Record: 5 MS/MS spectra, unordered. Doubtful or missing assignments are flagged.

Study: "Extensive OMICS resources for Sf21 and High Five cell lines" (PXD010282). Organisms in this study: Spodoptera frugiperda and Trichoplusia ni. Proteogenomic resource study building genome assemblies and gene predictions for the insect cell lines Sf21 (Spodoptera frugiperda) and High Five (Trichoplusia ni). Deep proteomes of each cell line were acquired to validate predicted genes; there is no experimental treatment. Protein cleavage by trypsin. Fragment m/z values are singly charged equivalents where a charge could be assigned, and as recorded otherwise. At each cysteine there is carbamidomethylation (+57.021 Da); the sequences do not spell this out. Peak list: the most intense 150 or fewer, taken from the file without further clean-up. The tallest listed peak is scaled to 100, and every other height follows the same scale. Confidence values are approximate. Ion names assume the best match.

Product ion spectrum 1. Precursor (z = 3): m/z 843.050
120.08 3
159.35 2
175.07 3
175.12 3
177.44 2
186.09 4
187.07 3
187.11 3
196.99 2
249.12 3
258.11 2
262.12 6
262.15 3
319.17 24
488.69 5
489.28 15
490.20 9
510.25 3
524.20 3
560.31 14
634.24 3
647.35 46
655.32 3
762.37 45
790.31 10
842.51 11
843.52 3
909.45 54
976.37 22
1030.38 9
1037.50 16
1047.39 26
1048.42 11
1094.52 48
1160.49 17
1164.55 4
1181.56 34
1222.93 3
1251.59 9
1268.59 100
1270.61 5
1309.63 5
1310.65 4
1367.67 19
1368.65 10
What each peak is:
| m/z | ion |
|---|---|
| 175.12 | y1 +R |
| 262.15 | y2 +S |
| 319.17 | y3 +G |
| 489.28 | y5 +GI |
| 560.31 | y6 +A |
| 647.35 | y7 +S |
| 762.37 | y8 +D |
| 909.45 | y9 +F |
| 1037.50 | y10 +Q |
| 1094.52 | y11 +G |
| 1181.56 | y12 +S |
| 1268.59 | y13 +S |
| 1367.67 | y14 +V |
| 490.20 | b4 |
| 790.31 | b7 +N(deam)GQ |
| 976.37 | b9 +AD |
| 1047.39 | b10 +A |
| 1160.49 | b11 +L |
| 510.25 | y10-H2O^2 |
| 1030.38 | b10-NH3 |
| 175.07 | internal-SS |
| 186.09 | internal-GQ |
| 187.07 | internal-AD |
| 187.11 | internal-VS |
| 258.11 | internal-ADA |
| 120.08 | imm(F) |
Best hit: INDM(ox)N(deam)GQADALVSSGQFDSAGIGSR
Confidence: very likely

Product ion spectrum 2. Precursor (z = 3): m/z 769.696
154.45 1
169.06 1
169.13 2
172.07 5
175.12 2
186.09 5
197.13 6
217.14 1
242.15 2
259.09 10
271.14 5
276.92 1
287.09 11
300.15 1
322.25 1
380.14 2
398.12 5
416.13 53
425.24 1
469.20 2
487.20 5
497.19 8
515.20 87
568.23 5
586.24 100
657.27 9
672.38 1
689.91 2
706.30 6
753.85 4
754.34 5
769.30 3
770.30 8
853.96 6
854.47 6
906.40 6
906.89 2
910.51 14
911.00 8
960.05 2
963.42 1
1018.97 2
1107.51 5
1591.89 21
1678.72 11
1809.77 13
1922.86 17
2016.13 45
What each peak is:
| m/z | ion |
|---|---|
| 175.12 | y1 +R |
| 1107.51 | y10 |
| 753.85 | y14^2 |
| 1678.72 | y16 +GD |
| 1809.77 | y17 +M |
| 1922.86 | y18 +L |
| 172.07 | b2 +GN |
| 271.14 | b3 +V |
Best hit: GNVLLMGDNIGDAGMAEGMERR selected as M+1
Confidence: very likely

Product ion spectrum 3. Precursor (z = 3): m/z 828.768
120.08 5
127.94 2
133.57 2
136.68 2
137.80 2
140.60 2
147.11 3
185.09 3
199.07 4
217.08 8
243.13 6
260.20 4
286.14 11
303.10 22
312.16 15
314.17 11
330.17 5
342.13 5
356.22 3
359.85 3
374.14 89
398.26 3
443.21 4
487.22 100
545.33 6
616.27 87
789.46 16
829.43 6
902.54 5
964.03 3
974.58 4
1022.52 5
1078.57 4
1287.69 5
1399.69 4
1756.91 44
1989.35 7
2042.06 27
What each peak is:
| m/z | ion |
|---|---|
| 147.11 | y1 +K |
| 260.20 | y2 +I |
| 545.33 | y5 +GEV |
| 789.46 | y7 +ML |
| 902.54 | y8 +L |
| 1287.69 | y12 |
| 1756.91 | y16 |
| 964.03 | y18^2 +GL |
| 2042.06 | y19 +N(deam) |
| 217.08 | b2 +ES |
| 330.17 | b3 +I |
| 199.07 | b2-H2O |
| 312.16 | b3-H2O |
| 286.14 | internal-LN(deam)G |
| 342.13 | internal-PED |
Best hit: ESILN(deam)GLPEDKENAALMLGEVIK
Confidence: very likely

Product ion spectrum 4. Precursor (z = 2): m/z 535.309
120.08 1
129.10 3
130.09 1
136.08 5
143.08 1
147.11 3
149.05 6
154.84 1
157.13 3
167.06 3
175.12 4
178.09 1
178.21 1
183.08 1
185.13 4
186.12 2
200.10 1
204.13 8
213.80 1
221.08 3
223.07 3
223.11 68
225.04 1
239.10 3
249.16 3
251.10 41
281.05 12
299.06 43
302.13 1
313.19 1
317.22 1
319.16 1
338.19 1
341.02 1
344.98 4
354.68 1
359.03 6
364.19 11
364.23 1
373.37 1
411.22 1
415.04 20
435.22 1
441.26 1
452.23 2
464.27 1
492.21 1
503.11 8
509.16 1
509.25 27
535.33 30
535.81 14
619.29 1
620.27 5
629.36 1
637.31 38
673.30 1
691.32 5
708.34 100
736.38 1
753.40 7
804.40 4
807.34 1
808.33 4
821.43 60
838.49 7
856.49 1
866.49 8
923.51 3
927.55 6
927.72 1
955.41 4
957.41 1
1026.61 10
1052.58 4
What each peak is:
| m/z | ion |
|---|---|
| 147.11 | y1 +K |
| 204.13 | y2 +G |
| 317.22 | y3 +I |
| 629.36 | y6 +PQS |
| 927.55 | y9 +AAR |
| 464.27 | y9^2 |
| 143.08 | b1 +(carb)-V |
| 441.26 | b4 +AAR |
| 753.40 | b7 +PQS |
| 866.49 | b8 +I |
| 923.51 | b9 +G |
| 129.10 | y1-H2O |
| 130.09 | y1-NH3 |
| 838.49 | y8-H2O |
| 736.38 | b7-NH3 |
| 186.12 | a2 |
Best hit: (carb)-VAARPQSIGK
Confidence: long shot

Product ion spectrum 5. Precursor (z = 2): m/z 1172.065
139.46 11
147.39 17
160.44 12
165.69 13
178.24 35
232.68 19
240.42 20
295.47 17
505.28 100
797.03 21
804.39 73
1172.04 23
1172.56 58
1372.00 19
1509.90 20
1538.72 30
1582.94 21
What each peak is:
| m/z | ion |
|---|---|
| 505.28 | y4 |
| 804.39 | y7 +PSD |
| 1538.72 | b13 |
Best hit: FSALYNSHLYNIDPSDPNFK selected as M+1
Confidence: toss-up